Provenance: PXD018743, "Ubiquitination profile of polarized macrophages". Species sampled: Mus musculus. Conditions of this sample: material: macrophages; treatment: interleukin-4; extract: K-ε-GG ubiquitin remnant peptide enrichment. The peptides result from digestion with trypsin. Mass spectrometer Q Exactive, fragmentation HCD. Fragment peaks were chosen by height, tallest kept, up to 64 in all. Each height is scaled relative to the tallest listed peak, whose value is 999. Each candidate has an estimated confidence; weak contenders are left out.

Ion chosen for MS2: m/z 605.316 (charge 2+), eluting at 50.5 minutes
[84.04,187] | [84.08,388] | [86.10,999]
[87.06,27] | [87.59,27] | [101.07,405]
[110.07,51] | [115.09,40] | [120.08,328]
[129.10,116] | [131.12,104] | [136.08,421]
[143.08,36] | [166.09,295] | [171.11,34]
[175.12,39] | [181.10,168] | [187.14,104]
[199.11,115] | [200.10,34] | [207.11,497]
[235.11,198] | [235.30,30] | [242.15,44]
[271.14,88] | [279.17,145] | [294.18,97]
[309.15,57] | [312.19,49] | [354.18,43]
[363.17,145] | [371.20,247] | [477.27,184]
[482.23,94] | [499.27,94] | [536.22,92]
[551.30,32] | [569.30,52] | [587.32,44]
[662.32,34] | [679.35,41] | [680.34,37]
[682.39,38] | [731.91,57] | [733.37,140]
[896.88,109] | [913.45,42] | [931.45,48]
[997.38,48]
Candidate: AYQK(+114.04)QPTIF
Certainty: 0.99
Not ruled out: none
Modified residues: a diglycine remnant of ubiquitin on K4
Chemical formula: C56H84N14O16
Bonds covered: 5 of 8
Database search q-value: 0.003
Protein: Small ribosomal subunit protein uS17 (Rps11, P62281)
Protein positions: 9-17
Protein's organism: Mus musculus
Order taken from the database: A1-Y2, K4-Q5, P6-T7
Fragment assignments:
* 86.10 = imm(L/I)
* 207.11 = a2
* 136.08 = imm(Y)
* 101.07 = imm(Q)
* 120.08 = imm(F)
* 166.09 = y1
* 371.20 = internal QK(+114.04)
* 235.11 = b2
* 84.04 = imm(Q-NH3)
* 477.27 = y4
* 181.10 = internal PT-H2O
* 363.17 = b3
* 279.17 = y2
* 733.37 = b5
* 199.11 = internal PT
* 294.18 = internal PTI-H2O
* 499.27 = internal QK(+114.04)Q
* 569.30 = internal K(+114.04)QPT
* 312.19 = internal PTI
* 587.32 = y5-H2O
* 913.45 = b7-H2O
* 662.32 = internal YQK(+114.04)Q
* 171.11 = internal PT-CO